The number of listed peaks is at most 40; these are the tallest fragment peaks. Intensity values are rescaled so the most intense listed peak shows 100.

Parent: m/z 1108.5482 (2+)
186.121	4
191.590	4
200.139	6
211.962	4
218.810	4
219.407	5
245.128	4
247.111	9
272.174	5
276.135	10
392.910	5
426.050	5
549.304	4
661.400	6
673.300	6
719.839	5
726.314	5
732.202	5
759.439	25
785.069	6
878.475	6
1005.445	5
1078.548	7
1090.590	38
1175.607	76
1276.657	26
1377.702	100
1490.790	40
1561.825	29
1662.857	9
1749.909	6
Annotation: y7 at 878.48 | y9 +AE at 1078.55 | y10 +P at 1175.61 | y11 +T at 1276.66 | y12 +T at 1377.70 | y13 +I at 1490.79 | y14 +A at 1561.83 | y16 +ST at 1749.91 | b2 +VM[Oxidation] at 247.11 | b7 at 726.31 | y2-NH3 at 245.13
Candidate sequences: {"VM[Oxidation]YGSTAITTPAEFLNEISR": 0.99}
Modified residues: oxidation on M2; Formula: C97H154N24O33S; Mass error: -0.6 ppm; Intensity explained: 66%; Cleavages seen: 9 of 19; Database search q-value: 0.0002; Protein match: Protein SLY1 (SLY1, P22213); Organism: Saccharomyces cerevisiae; Measured neutral mass: 2215.082 Da

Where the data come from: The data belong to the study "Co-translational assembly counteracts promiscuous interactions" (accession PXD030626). The sample was taken from Saccharomyces cerevisiae. Strep-Tactin affinity pull-down eluates reduced (TCEP), alkylated (IAA), S-trap tryptic digestion, OASIS desalting; nano-LC C18 (50 cm) 90 min gradient, data-dependent HCD on Orbitrap Fusion Lumos. Experimental condition: material: affinity pull-down eluate. Protease: trypsin. Data were collected on Orbitrap Fusion Lumos. Charge deconvolution was applied to those fragments whose charge was readable.